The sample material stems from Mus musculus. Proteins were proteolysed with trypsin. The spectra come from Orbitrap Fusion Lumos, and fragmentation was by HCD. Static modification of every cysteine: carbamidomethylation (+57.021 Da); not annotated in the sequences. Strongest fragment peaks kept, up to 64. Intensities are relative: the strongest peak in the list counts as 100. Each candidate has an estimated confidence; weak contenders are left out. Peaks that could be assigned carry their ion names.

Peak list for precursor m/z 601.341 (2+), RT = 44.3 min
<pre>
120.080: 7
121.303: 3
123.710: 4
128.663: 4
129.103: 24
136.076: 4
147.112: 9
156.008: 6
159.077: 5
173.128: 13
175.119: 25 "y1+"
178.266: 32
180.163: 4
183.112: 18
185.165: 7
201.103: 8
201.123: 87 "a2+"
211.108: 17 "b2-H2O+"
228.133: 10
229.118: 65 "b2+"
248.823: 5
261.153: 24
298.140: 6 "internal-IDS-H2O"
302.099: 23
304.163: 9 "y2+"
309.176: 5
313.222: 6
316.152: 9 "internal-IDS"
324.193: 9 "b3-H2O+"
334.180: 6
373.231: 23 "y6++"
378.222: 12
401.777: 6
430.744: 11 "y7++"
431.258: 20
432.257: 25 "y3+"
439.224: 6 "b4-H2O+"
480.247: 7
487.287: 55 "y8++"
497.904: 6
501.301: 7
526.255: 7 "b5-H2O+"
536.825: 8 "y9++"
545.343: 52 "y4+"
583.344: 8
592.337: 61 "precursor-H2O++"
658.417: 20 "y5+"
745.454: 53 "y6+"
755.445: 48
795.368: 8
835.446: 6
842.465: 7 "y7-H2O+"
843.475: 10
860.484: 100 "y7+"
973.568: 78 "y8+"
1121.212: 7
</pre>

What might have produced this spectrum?
EVIDSIIKER
Estimated confidence: 99%

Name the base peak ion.
For m/z 860.484, the assignment is y7+: the last 7 residues (DSIIKER), charge 1+.

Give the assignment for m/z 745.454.
Peak at m/z 745.454, assigned y6+: the last 6 residues (SIIKER), charge 1+.

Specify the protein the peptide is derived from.
Histidine ammonia-lyase (Hal, P35492), residues 151 to 160.

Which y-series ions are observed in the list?
y1, y2, y3, y4, y5, y6, y7, y8 and y9.